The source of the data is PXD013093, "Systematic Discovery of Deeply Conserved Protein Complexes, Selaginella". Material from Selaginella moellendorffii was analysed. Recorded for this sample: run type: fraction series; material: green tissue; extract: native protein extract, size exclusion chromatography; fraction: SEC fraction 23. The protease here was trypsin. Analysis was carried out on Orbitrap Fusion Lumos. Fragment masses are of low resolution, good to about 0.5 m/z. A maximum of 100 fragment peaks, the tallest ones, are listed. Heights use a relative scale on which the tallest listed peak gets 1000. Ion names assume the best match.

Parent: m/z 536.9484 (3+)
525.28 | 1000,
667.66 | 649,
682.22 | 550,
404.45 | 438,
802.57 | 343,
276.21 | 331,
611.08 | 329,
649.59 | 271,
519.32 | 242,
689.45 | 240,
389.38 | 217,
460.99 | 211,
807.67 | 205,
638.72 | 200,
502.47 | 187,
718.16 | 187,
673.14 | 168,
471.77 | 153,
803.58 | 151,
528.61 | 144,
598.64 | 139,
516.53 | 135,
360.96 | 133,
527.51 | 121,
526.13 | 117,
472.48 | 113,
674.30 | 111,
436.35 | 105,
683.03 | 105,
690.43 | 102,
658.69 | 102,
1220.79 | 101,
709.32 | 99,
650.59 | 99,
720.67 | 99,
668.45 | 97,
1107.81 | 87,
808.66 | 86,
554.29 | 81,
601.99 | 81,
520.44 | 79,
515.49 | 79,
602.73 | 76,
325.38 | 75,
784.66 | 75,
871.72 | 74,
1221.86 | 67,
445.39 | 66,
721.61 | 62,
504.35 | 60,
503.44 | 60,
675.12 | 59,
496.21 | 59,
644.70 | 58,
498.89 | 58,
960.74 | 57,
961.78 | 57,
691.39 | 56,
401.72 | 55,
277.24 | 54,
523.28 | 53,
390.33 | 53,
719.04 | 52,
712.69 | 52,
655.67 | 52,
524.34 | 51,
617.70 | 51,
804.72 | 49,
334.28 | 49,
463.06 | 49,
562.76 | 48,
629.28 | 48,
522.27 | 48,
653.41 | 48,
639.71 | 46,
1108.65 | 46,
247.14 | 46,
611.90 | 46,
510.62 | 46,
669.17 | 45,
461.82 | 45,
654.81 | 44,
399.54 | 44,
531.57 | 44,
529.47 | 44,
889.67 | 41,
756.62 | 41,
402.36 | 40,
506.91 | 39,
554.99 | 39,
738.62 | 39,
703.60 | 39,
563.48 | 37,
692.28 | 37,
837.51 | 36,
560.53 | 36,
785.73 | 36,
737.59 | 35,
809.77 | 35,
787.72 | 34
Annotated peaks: 247.14 is b2; 276.21 is y2; 334.28 is b3; 360.96 is y6²⁺; 389.38 is y3; 390.33 is y3 13C; 404.45 is y7²⁺; 436.35 is b8-H2O²⁺; 460.99 is y8²⁺; 502.47 is y4; 503.44 is y4 13C; 516.53 is y9-H2O²⁺; 525.28 is y9²⁺; 554.29 is b10²⁺; 560.53 is b5; 601.99 is b11-H2O²⁺; 611.08 is b11²⁺; 638.72 is y11²⁺; 649.59 is y5; 650.59 is y5 13C; 658.69 is b12-H2O²⁺; 667.66 is b12²⁺; 673.14 is y12-H2O²⁺; 682.22 is y12²⁺; 689.45 is b6; 690.43 is b6 13C; 718.16 is b13²⁺; 720.67 is y6; 802.57 is b7; 803.58 is b7 13C; 807.67 is y7; 808.66 is y7 13C; 889.67 is b8; 1107.81 is b10; 1108.65 is b10 13C; 1220.79 is b11; 1221.86 is b11 13C
Peptide: VFSPEEISAM[+15.9949]ILTR 99%
Calculated monoisotopic mass: 1607.8229 Da
Matched intensity: 64%
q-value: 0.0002
Residues whose order the peaks leave open: V1-F2, P4-E5